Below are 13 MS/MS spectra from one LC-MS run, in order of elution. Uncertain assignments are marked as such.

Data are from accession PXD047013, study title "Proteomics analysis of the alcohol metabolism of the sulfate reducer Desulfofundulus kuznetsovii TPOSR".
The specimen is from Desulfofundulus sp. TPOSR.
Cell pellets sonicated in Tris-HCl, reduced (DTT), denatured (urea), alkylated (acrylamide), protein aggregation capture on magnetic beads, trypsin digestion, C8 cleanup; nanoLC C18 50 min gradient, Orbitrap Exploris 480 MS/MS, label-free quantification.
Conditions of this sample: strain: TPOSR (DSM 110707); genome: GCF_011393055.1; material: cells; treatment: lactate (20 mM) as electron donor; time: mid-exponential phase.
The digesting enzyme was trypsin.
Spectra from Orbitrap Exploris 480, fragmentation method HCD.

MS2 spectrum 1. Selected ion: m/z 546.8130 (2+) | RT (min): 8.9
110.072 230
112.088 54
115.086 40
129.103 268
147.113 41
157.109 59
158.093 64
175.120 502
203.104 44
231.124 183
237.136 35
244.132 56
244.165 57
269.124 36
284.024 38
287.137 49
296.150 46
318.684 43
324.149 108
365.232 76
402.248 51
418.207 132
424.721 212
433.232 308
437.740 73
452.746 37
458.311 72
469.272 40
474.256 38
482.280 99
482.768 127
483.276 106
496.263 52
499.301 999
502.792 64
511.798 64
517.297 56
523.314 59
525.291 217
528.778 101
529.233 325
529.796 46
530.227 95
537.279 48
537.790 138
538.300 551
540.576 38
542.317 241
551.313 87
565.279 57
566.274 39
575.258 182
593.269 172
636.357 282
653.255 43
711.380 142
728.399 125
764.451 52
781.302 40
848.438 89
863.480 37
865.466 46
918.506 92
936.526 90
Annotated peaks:
175.120  y1+
542.317  y4+
728.399  y5+
865.466  y6+
433.232  y6++
482.768  y7++
365.232  b3+
551.313  b4+
918.506  b7+
157.109  y1-H2O+
158.093  y1-NH3+
525.291  y4-NH3+
711.380  y5-NH3+
848.438  y6-NH3+
424.721  y6-NH3++
474.256  y7-NH3++
523.314  a4+
538.300  prec-NH3++
110.072  immonium H
112.088  immonium R-NH3
Possible identities:
1. KVHWPNRR | 85%

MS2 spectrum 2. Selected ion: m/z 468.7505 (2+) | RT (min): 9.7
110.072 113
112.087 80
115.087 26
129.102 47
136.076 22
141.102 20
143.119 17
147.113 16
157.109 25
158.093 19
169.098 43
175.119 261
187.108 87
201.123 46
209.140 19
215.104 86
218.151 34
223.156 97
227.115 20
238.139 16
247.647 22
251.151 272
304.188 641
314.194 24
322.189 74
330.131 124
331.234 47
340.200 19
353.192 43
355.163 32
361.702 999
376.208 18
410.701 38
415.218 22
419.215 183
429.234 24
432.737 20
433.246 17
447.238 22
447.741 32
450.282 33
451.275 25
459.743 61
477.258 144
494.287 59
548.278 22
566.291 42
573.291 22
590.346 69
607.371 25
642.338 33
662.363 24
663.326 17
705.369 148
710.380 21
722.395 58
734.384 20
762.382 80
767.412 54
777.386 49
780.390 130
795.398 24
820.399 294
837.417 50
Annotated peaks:
175.119  y1+
494.287  y3+
607.371  y4+
304.188  y4++
722.395  y5+
361.702  y5++
837.417  y6+
419.215  y6++
215.104  b2+
330.131  b3+
762.382  b6+
157.109  y1-H2O+
158.093  y1-NH3+
477.258  y3-NH3+
590.346  y4-NH3+
705.369  y5-NH3+
353.192  y5-NH3++
820.399  y6-NH3+
410.701  y6-NH3++
187.108  a2+
734.384  a6+
459.743  prec-H2O++
112.087  immonium R-NH3
136.076  immonium Y
Possible identities:
1. VDDLRYR | 25%

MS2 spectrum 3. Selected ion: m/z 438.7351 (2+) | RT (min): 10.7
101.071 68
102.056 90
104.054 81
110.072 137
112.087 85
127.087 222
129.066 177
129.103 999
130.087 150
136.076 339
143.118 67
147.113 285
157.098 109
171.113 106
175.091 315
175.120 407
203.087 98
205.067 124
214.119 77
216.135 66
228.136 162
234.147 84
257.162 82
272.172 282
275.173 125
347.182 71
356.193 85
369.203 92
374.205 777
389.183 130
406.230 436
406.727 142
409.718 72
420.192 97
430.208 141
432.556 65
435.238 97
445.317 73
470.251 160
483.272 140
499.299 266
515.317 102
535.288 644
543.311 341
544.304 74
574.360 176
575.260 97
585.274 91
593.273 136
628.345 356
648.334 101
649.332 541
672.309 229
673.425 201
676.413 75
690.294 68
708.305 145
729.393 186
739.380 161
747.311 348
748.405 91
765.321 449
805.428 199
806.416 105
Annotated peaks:
147.113  y1+
275.173  y2+
535.288  y4+
649.332  y5+
748.405  y6+
805.428  y7+
129.066  b2+
228.136  b3+
129.103  y1-H2O+
130.087  y1-NH3+
257.162  y2-H2O+
585.274  b6-NH3+
101.071  a2+
389.183  int(PYQ)
136.076  immonium Y
Possible identities:
1. AGVNPYQK | 95%

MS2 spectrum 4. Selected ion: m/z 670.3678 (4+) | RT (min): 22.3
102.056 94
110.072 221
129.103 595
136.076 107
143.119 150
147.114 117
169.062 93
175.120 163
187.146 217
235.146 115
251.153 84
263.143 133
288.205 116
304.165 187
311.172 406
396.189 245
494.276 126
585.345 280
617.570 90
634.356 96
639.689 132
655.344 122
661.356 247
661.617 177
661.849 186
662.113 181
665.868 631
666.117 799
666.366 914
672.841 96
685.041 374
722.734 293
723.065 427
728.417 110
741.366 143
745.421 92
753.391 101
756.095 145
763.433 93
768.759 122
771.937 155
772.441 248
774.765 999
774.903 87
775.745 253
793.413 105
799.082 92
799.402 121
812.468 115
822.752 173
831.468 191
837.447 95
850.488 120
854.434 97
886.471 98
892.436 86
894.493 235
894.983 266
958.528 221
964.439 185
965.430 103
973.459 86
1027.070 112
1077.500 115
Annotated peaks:
147.114  y1+
745.421  y6+
728.417  y12++
771.937  y13++
837.447  y14++
958.528  y16++
1027.070  y17++
685.041  y17+++
722.734  y18+++
774.765  y20+++
812.468  y21+++
831.468  y22+++
129.103  y1-H2O+
763.433  y13-NH3++
169.062  b2-H2O+
396.189  b5-H2O+
494.276  b10-H2O++
102.056  a1+
665.868  prec-H2O++++
666.117  prec-NH3++++
110.072  immonium H
666.366  prec-NH3++++ isotope
723.065  y18+++ isotope
772.441  y13++ isotope
Possible identities:
1. EGGIGVIHKNMSIERQALEVDRVK | 98%

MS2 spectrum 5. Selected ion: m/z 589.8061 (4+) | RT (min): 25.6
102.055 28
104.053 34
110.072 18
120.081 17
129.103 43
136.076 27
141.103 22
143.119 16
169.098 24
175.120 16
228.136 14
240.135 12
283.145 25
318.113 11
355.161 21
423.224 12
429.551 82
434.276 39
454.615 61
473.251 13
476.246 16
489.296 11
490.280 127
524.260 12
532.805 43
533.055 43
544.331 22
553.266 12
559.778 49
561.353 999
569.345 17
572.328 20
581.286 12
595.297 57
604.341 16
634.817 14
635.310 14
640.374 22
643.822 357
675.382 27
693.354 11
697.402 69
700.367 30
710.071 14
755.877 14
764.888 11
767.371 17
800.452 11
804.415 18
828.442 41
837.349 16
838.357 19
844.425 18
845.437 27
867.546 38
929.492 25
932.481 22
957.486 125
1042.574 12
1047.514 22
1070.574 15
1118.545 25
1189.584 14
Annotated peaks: nothing assigned
Possible identities: unknown

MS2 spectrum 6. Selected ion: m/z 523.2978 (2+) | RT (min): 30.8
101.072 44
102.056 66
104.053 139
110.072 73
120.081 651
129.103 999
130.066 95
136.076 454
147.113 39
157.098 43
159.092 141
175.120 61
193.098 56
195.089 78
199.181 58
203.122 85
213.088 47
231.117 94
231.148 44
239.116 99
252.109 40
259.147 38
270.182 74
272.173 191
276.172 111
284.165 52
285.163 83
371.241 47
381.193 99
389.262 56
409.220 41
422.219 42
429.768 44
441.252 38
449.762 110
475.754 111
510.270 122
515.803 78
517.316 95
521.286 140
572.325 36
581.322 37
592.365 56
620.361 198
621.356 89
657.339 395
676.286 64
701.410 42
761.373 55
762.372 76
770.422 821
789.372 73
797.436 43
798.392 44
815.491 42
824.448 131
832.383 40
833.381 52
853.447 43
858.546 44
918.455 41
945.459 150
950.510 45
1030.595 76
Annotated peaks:
175.120  y1+
409.220  y3+
510.270  y4+
657.339  y5+
770.422  y6+
449.762  y7++
276.172  b2+
441.252  y7-NH3++
259.147  b2-NH3+
120.081  immonium F
Possible identities:
1. FKLFTFSR | 95%

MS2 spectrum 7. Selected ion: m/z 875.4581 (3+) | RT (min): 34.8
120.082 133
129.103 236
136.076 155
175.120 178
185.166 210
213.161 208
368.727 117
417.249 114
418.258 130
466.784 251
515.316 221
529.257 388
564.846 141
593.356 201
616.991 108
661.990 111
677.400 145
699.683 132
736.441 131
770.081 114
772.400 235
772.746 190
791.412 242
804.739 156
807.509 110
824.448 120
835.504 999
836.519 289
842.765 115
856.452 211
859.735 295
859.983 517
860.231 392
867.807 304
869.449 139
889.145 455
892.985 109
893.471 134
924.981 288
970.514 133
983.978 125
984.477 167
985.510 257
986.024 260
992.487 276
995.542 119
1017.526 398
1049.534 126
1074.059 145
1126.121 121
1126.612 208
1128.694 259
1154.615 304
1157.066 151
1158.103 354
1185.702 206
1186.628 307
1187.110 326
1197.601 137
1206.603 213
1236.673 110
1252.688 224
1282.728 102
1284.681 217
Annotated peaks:
175.120  y1+
529.257  y8++
992.487  y17++
1157.066  y20++
1206.603  y21++
804.739  y21+++
213.161  b2+
983.978  y17-NH3++
1197.601  y21-H2O++
185.166  a2+
869.449  prec-H2O+++
120.082  immonium F
136.076  immonium Y
984.477  y17-NH3++ isotope
Possible identities:
1. VIVSEIPGTTRDAIDTYFEREGR | 60%

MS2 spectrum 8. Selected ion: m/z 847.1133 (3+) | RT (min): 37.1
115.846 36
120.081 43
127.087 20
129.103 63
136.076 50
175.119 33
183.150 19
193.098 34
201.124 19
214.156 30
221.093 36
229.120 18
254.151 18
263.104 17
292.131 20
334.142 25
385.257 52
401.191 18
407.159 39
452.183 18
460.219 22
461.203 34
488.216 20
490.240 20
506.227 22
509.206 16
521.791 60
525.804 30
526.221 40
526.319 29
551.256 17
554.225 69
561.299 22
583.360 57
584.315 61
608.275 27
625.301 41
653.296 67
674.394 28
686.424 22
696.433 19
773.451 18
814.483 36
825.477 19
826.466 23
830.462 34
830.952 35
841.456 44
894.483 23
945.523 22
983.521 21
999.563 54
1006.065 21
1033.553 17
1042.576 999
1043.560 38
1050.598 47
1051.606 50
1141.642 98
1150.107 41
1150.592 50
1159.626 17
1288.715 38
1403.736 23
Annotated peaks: nothing assigned
Possible identities: unidentified

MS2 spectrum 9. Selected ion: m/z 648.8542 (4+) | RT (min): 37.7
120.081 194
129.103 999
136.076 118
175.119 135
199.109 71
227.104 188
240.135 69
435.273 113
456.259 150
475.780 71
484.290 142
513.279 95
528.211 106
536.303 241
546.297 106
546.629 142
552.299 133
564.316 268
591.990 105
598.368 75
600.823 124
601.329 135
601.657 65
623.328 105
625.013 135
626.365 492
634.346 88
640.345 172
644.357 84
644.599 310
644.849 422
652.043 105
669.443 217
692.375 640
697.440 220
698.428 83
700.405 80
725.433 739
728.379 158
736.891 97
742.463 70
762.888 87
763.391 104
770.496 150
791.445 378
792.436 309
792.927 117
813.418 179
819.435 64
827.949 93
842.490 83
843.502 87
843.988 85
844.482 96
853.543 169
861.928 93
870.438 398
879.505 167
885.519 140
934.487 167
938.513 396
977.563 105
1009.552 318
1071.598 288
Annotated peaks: nothing assigned
Possible identities: not identified

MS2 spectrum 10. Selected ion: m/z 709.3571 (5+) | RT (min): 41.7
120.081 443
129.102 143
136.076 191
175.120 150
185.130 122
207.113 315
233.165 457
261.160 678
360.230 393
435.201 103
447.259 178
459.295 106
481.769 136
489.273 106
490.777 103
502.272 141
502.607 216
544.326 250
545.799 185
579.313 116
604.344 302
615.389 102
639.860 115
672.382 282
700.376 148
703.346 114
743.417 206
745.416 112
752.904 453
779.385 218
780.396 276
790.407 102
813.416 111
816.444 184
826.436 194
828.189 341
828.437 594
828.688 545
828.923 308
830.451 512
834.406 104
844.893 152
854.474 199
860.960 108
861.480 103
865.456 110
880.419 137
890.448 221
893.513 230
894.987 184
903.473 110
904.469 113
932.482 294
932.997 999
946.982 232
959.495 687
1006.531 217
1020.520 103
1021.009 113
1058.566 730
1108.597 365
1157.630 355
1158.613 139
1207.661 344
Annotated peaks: nothing assigned
Possible identities: no peptide assigned

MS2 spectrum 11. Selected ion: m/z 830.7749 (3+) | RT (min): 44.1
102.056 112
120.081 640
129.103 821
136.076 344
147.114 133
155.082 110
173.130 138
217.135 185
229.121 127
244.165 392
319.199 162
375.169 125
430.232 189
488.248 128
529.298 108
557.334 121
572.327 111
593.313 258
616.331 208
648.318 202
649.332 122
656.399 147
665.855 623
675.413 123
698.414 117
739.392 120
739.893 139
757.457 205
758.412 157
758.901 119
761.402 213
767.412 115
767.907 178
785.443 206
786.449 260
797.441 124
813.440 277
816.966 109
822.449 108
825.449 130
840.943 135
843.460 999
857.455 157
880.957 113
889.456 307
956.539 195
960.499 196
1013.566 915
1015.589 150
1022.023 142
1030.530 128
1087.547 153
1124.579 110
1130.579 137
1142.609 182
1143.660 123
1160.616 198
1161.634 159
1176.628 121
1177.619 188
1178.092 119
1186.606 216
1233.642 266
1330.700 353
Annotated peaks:
147.114  y1+
244.165  y2+
430.232  y4+
529.298  y5+
616.331  y6+
786.449  y8+
843.460  y9+
956.539  y10+
1013.566  y11+
1176.628  y12+
1233.642  y13+
1330.700  y14+
665.855  y14++
739.392  y15++
129.103  y1-H2O+
825.449  y9-H2O+
1022.023  b20-H2O++
155.082  int(PG)
229.121  int(DL)
375.169  int(PGYG)
488.248  int(PGYGI)
102.056  immonium E
120.081  immonium F
136.076  immonium Y
739.893  y15++ isotope
Possible identities:
1. SAK[+42.0106]DLVELDFPGYGIGGLSVGEPK | 90%

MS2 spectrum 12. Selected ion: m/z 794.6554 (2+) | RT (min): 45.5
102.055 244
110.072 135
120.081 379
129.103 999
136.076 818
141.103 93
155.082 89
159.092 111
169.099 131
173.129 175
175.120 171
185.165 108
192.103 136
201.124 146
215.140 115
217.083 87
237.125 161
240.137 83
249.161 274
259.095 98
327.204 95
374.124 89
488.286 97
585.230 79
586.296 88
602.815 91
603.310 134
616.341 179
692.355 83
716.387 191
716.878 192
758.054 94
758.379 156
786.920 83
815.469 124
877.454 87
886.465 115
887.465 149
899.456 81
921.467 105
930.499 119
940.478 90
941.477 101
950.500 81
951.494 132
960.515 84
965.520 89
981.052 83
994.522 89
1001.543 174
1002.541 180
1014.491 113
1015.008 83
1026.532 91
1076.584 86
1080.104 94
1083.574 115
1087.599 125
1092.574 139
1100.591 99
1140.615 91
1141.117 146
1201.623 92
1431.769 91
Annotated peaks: nothing assigned
Possible identities: none found

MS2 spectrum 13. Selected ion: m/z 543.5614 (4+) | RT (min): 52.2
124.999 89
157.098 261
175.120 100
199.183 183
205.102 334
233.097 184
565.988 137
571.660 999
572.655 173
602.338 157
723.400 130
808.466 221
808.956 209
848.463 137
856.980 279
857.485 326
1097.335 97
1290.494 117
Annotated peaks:
175.120  y1+
602.338  y9++
723.400  y11++
808.466  y13++
856.980  y14++
571.660  y14+++
233.097  b2+
848.463  y14-NH3++
205.102  a2+
857.485  y14++ isotope
Possible identities:
1. TMLLPGLLEVLERNFNRR | 90%